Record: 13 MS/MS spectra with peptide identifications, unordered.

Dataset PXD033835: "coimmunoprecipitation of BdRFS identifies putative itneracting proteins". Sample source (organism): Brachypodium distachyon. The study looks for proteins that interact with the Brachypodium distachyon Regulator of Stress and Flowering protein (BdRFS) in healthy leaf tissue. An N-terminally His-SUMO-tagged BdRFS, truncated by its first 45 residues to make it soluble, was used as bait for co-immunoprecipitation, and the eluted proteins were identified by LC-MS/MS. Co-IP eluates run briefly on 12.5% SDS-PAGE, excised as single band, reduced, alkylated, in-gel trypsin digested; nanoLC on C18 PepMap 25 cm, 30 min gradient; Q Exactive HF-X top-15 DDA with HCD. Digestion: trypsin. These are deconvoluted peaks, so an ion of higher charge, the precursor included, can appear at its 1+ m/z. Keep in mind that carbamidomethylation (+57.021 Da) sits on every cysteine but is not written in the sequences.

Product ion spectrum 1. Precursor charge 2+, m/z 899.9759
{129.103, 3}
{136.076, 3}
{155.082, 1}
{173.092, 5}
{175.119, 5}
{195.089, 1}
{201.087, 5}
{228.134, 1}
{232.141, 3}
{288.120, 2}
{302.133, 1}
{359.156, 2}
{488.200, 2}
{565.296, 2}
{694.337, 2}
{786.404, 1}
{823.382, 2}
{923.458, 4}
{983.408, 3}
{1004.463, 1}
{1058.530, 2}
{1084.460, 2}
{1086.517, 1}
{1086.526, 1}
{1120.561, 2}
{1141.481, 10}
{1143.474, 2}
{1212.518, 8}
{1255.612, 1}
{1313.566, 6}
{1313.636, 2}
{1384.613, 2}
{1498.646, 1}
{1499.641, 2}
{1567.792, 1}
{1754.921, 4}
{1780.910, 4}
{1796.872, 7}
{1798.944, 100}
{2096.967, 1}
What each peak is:
- 175.119: y1
- 232.141: y2
- 1120.561: y10
- 786.404: y14^2
- 228.134: b2
- 1567.792: b14
- 1798.944: parent
- 136.076: immonium Y
First choice: LNPTPRPTTSPYLEGR (0.90)
PTMs: none
Chemical formula: C79H127N23O25

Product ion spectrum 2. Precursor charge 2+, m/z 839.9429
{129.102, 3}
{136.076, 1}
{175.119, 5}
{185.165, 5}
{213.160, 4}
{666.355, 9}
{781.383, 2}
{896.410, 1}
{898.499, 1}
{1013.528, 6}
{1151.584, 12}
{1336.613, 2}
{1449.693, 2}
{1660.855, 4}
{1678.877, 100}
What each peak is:
- 175.119: y1
- 666.355: y5
- 781.383: y6
- 896.410: y7
- 1151.584: y9
- 213.160: b2
- 898.499: b8
- 1013.528: b9
- 1336.613: y11-NH3
- 1449.693: y12-NH3
- 185.165: a2
- 1678.877: parent
- 136.076: immonium Y
First choice: VILSDVRDDLYNTR (0.90)
PTMs: none
Chemical formula: C72H119N21O25

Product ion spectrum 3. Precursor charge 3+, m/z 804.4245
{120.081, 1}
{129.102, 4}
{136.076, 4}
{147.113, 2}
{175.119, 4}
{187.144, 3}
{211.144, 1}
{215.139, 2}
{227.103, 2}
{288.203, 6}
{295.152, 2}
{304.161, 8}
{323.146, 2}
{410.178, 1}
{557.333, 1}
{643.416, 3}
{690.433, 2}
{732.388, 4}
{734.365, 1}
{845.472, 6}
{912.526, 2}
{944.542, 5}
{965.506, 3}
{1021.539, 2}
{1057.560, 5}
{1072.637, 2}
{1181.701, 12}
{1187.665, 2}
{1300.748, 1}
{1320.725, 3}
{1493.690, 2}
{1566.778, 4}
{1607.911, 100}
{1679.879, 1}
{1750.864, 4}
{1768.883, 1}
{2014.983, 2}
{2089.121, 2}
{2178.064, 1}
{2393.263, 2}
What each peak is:
- 175.119: y1
- 304.161: y2
- 732.388: y6
- 845.472: y7
- 944.542: y8
- 1072.637: y9
- 1187.665: y10
- 1300.748: y11
- 2089.121: y19
- 323.146: b4
- 410.178: b5
- 734.365: b15^2
- 1566.778: b16
- 1679.879: b17
- 295.152: a4
First choice: AGGHSSDGKQSVLDKVITVLDER (0.90)
PTMs: none
Chemical formula: C101H171N31O37

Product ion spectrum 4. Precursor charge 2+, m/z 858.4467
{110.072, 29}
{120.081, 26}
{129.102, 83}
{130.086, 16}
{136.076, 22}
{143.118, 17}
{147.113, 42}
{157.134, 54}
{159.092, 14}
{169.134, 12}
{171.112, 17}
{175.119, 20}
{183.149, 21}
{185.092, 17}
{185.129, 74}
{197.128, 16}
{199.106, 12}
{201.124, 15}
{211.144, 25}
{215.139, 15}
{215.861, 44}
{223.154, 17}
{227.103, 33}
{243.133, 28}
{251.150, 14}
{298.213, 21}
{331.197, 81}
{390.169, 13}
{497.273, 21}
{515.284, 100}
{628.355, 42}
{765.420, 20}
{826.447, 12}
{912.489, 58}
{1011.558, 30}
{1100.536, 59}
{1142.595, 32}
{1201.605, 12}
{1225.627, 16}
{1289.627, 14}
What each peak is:
- 147.113: y1
- 331.197: y3
- 515.284: y5
- 628.355: y6
- 765.420: y7
- 912.489: y8
- 1011.558: y9
- 1142.595: y10
- 1289.627: y11
- 185.129: b2
- 298.213: b3
- 1201.605: b10
- 129.102: y1-H2O
- 130.086: y1-NH3
- 497.273: y5-H2O
- 1225.627: y11-CH4SO
- 157.134: a2
- 826.447: parent-CH4SO^2
- 183.149: LP-CO internal
- 185.092: PS internal
- 211.144: LP internal
- 215.139: LE-CO internal
- 223.154: HL-CO internal
- 243.133: LE internal
- 251.150: HL internal
- 390.169: LEM(+15.99) internal
- 110.072: immonium H
- 120.081: immonium F
First choice: ALLEM(+15.99)MVFHLPSPSK (0.95)
PTMs: oxidation on M5
Chemical formula: C78H126N18O21S2

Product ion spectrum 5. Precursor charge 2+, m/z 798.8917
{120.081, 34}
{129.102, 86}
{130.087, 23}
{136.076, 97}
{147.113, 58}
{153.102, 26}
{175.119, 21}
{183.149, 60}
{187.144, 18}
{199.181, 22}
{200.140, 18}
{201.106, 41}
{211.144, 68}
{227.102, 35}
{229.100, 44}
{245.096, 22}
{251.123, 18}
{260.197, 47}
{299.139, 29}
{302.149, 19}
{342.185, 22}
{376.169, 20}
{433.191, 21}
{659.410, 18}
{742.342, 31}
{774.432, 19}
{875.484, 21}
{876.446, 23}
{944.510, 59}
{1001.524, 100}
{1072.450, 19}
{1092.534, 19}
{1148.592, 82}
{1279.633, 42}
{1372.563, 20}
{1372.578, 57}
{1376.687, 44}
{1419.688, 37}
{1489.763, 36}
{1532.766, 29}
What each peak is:
- 147.113: y1
- 260.197: y2
- 659.410: y6
- 774.432: y7
- 875.484: y8
- 1092.534: y10
- 742.342: y13^2
- 211.144: b2
- 129.102: y1-H2O
- 130.087: y1-NH3
- 1419.688: y13-CH4SO
- 183.149: a2
- 120.081: immonium F
First choice: LPM(+15.99)FGCTDATQVLK (0.99)
PTMs: oxidation on M3
Chemical formula: C69H113N17O22S2

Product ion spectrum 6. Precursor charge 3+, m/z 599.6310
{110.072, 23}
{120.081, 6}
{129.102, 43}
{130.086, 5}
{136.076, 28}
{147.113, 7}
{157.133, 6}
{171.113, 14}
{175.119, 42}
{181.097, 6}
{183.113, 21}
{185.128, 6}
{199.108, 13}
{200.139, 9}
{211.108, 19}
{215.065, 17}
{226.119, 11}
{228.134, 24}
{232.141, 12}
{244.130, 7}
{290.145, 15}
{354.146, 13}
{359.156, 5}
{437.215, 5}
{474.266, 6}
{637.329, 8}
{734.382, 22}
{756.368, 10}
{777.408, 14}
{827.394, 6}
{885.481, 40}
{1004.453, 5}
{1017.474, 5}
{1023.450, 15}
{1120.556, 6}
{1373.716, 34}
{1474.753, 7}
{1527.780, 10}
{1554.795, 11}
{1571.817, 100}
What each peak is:
- 147.113: y1
- 1004.453: y9
- 244.130: b2
- 359.156: b3
- 129.102: y1-H2O
- 130.086: y1-NH3
- 226.119: b2-H2O
- 110.072: immonium H
- 120.081: immonium F
First choice: DKDLAHIGAHMEAFNK (0.90)
PTMs: none
Chemical formula: C78H121N23O24S

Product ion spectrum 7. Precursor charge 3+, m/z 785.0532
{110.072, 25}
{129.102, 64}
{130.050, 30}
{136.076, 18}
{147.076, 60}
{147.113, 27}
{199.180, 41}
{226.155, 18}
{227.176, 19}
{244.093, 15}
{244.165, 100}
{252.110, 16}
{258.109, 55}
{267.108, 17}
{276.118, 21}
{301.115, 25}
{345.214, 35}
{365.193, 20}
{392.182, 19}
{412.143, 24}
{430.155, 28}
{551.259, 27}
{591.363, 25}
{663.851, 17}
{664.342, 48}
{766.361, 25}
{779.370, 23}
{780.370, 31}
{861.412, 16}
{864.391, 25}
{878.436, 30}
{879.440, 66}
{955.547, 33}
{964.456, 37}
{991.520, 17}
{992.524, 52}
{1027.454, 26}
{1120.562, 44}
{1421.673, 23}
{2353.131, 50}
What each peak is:
- 147.113: y1
- 244.165: y2
- 345.214: y3
- 864.391: y7
- 1027.454: y8
- 227.176: b2
- 591.363: b5
- 955.547: b8
- 663.851: b11^2
- 129.102: y1-H2O
- 226.155: y2-H2O
- 199.180: a2
- 779.370: parent-NH3^3
- 2353.131: parent
- 365.193: LNH internal
- 110.072: immonium H
- 136.076: immonium Y
First choice: ILNHLIHNQNEYCMEVTPK (0.90)
PTMs: only the fixed ones
Chemical formula: C102H161N29O31S2

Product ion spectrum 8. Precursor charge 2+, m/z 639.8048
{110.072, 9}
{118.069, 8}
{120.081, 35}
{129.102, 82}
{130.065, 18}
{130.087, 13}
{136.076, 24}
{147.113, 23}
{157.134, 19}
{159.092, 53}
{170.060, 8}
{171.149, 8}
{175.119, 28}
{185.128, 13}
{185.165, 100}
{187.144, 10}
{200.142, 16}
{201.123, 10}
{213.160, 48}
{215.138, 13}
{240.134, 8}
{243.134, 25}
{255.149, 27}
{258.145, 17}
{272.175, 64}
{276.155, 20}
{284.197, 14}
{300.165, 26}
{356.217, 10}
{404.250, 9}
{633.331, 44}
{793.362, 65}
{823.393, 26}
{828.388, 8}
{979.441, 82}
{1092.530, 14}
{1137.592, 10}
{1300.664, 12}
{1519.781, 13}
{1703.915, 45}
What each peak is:
- 175.119: y1
- 633.331: y6
- 793.362: y7
- 979.441: y8
- 1092.530: y9
- 272.175: a2
- 159.092: immonium W
First choice: WLWCGSQVSR (0.99)
PTMs: only the fixed ones
Chemical formula: C57H83N17O15S

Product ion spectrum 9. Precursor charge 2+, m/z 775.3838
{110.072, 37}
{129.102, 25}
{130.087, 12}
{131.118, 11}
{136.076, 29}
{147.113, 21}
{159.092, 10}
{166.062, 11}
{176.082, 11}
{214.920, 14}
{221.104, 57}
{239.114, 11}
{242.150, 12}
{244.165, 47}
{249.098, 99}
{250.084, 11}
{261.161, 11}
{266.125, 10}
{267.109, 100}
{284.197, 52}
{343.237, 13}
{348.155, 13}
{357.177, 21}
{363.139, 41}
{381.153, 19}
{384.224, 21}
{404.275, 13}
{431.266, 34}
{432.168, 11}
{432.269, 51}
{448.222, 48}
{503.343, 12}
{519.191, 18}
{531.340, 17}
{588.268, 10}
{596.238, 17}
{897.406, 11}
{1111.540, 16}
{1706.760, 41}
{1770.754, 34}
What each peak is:
- 147.113: y1
- 448.222: y4
- 242.150: b2
- 357.177: b3
- 129.102: y1-H2O
- 130.087: y1-NH3
- 384.224: y4-CH4SO
First choice: LQDIGM(+15.99)IDTVPGM(+15.99)K (0.90)
PTMs: oxidation on M6 and oxidation on M13
Chemical formula: C65H112N16O23S2

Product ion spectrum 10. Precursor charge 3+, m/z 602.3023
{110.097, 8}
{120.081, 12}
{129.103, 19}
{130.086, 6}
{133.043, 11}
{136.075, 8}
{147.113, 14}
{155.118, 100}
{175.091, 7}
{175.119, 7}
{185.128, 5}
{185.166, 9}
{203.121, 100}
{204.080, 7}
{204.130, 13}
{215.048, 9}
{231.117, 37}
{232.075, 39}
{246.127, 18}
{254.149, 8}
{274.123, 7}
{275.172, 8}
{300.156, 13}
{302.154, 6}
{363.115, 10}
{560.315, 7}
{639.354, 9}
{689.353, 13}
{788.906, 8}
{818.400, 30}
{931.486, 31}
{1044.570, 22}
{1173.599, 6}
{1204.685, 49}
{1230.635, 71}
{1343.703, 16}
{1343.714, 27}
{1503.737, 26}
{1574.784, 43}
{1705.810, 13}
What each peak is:
- 147.113: y1
- 275.172: y3
- 560.315: y5
- 689.353: y6
- 818.400: y7
- 931.486: y8
- 1044.570: y9
- 1173.599: y10
- 1230.635: y11
- 1343.714: y12
- 1503.737: y13
- 1574.784: y14
- 1705.810: y15
- 231.117: b2
- 302.154: b3
- 129.103: y1-H2O
- 130.086: y1-NH3
- 203.121: a2
- 204.080: AC-CO internal
- 232.075: AC internal
- 246.127: CI-CO internal
- 274.123: CI internal
- 300.156: IGE internal
- 363.115: MAC internal
- 133.043: immonium C(cam)
First choice: VMACIGELLEEREAGK (0.99)
PTMs: only the fixed ones
Chemical formula: C75H129N21O26S2

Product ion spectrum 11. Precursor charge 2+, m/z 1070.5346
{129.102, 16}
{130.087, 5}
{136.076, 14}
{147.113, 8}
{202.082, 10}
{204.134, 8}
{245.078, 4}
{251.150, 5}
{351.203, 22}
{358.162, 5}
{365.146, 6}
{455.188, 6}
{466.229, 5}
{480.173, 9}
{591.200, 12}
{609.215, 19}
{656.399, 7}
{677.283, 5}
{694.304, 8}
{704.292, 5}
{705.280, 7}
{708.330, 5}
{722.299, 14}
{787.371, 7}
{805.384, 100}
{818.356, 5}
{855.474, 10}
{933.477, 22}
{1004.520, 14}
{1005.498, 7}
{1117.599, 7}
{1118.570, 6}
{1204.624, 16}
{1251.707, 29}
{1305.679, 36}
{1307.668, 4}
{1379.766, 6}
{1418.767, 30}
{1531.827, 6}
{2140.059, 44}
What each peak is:
- 147.113: y1
- 204.134: y2
- 351.203: y3
- 466.229: y4
- 708.330: y8
- 805.384: y9
- 933.477: y10
- 1004.520: y11
- 1117.599: y12
- 1204.624: y13
- 1305.679: y14
- 1418.767: y15
- 202.082: b2
- 365.146: b3
- 480.173: b4
- 609.215: b5
- 722.299: b6
- 129.102: y1-H2O
- 130.087: y1-NH3
- 787.371: y9-H2O
- 591.200: b5-H2O
- 704.292: b6-H2O
- 818.356: b7-NH3
- 694.304: a6
- 2140.059: parent
- 245.078: DE internal
- 358.162: DEI internal
- 455.188: PGGGAD internal
- 136.076: immonium Y
First choice: NSYDEILTSLAKPGGGADFGK (0.99)
PTMs: none
Chemical formula: C94H146N24O33

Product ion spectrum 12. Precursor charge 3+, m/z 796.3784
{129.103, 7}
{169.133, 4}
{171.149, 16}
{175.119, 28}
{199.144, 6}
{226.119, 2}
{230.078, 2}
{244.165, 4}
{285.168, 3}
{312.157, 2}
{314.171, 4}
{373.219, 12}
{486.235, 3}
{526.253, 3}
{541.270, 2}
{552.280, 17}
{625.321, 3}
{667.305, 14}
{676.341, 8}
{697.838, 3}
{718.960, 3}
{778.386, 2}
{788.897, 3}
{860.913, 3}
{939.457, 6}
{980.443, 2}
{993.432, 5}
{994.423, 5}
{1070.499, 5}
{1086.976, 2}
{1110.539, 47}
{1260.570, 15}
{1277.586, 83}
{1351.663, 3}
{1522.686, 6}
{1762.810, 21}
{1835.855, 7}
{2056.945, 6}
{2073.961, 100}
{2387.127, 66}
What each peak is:
- 175.119: y1
- 552.280: y4
- 667.305: y5
- 993.432: y8
- 1277.586: y10
- 1762.810: y14
- 2073.961: y17
- 199.144: b2
- 314.171: b3
- 625.321: b6
- 1110.539: b10
- 860.913: b15^2
- 1835.855: b16
- 1260.570: y10-NH3
- 980.443: y16-NH3^2
- 2056.945: y17-NH3
- 171.149: a2
- 2387.127: parent
- 230.078: ND internal
- 285.168: QR internal
- 312.157: VDP internal
- 486.235: DVDR internal
- 526.253: PVDVD internal
First choice: VVDPVDVDRDQRPNDDFTER (0.90)
PTMs: none
Chemical formula: C99H155N31O38

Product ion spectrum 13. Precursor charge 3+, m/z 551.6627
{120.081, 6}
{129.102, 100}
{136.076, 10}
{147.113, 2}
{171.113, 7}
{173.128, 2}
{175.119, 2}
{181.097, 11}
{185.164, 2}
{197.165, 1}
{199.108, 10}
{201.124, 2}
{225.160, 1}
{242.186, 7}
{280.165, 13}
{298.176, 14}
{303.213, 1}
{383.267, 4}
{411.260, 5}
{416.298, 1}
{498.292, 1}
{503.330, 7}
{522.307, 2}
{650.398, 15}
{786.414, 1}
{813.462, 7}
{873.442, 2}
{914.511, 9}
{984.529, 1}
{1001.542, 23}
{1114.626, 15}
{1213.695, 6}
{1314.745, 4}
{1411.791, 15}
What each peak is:
- 147.113: y1
- 303.213: y2
- 416.298: y3
- 503.330: y4
- 650.398: y5
- 813.462: y6
- 914.511: y7
- 1001.542: y8
- 1114.626: y9
- 1213.695: y10
- 1314.745: y11
- 1411.791: y12
- 242.186: b2
- 129.102: y1-H2O
- 225.160: b2-NH3
- 171.113: PT-CO internal
- 173.128: TV-CO internal
- 181.097: PT-H2O internal
- 199.108: PT internal
- 201.124: TV internal
- 280.165: PTV-H2O internal
- 298.176: PTV internal
- 411.260: PTVL internal
- 498.292: PTVLS internal
- 120.081: immonium F
- 136.076: immonium Y
First choice: LKPTVLSTYFSIRK (0.99)
PTMs: none
Chemical formula: C78H129N19O20